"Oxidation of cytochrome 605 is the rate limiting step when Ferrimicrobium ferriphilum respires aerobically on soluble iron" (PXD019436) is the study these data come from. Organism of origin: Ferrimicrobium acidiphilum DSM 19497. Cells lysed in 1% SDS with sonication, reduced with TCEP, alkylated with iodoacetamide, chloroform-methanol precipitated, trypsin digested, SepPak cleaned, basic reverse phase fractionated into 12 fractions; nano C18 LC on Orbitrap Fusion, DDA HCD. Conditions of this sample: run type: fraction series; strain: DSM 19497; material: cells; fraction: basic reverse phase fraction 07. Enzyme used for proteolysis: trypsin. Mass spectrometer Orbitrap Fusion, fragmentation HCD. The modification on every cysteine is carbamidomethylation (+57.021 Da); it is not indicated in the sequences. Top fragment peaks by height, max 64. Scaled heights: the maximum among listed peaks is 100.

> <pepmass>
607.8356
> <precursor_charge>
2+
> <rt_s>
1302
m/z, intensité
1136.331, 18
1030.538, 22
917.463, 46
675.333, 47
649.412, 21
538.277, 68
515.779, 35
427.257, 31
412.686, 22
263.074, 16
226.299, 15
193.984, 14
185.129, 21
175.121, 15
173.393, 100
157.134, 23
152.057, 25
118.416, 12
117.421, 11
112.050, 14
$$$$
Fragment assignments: y1 +R 175.121, y4 +PEH 538.277, y5 +H 675.333, y7 +EL 917.463, y8 +I 1030.538, y8²⁺ 515.779, b2 +AI 185.129, b4 +IE 427.257, a2 157.134
Ranking:
  AIIELHPEHR - almost certain
PTMs: none; Formula: C54H87N17O15; Calculated monoisotopic mass: 1213.6568 Da; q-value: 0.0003; From protein: Small ribosomal subunit protein uS9 (rpsI, A0A0D8FYR6); Measured neutral mass: 1213.657 Da; Order taken from the database: A1-I2, P7-H9